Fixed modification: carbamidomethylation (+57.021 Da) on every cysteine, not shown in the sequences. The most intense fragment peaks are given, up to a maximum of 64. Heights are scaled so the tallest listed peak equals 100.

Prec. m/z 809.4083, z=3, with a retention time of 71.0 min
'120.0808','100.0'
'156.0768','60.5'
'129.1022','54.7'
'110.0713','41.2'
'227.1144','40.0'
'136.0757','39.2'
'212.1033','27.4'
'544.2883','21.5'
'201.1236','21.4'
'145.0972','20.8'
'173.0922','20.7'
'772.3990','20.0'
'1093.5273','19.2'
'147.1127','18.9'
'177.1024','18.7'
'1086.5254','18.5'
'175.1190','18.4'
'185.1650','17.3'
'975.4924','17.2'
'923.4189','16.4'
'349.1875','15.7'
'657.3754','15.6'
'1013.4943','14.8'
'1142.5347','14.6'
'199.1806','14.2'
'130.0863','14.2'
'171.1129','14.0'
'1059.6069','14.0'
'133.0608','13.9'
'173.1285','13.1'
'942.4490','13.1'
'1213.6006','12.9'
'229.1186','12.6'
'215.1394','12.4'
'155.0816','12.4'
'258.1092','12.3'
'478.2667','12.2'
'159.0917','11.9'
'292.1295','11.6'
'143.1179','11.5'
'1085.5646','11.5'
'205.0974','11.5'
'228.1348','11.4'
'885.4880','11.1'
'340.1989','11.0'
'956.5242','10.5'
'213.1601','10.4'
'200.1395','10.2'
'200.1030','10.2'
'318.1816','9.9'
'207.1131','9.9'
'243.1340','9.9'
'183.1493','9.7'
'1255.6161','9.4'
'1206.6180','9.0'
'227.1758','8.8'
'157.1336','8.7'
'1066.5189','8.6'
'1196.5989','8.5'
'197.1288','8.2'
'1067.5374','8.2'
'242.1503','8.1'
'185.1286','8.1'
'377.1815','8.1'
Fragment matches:
y1 +H: 156.08
y2 +A: 227.11
y3 +I: 340.20
y5 +GF: 544.29
y6 +L: 657.38
y7 +D: 772.40
y8 +L: 885.49
y9 +A: 956.52
y10 +E: 1085.56
b2 +AT: 173.09
b4 +GF: 377.18
b12: 1213.60
y11-NH3: 1196.60
b2-H2O: 155.08
b3-H2O: 212.10
a2: 145.10
a4: 349.19
LG-CO internal: 143.12
AL-CO internal: 157.13
LG internal: 171.11
LS-CO internal: 173.13
GF-CO internal: 177.10
AL internal: 185.13
AQ internal: 200.10
VQ-CO internal: 200.14
LS internal: 201.12
GF internal: 205.10
VQ internal: 228.13
LD internal: 229.12
QL internal: 242.15
QE internal: 258.11
LGF internal: 318.18
imm. H: 110.07
imm. F: 120.08
Peptide: ATGFAQLSSHNVQEALDLGFIAH (confidence 99%)
Molecular formula: C108H164N30O34 | Monoisotopic mass: 2425.2026 Da | Bond coverage: 12 of 22 | Precursor neutral mass: 2425.203 Da | Residues the ladder does not order: A1-T2, G3-F4, A5-V12, G19-F20

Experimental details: The protease here was trypsin. For these measurements the instrument was Orbitrap Exploris 480 and fragmentation was done by HCD.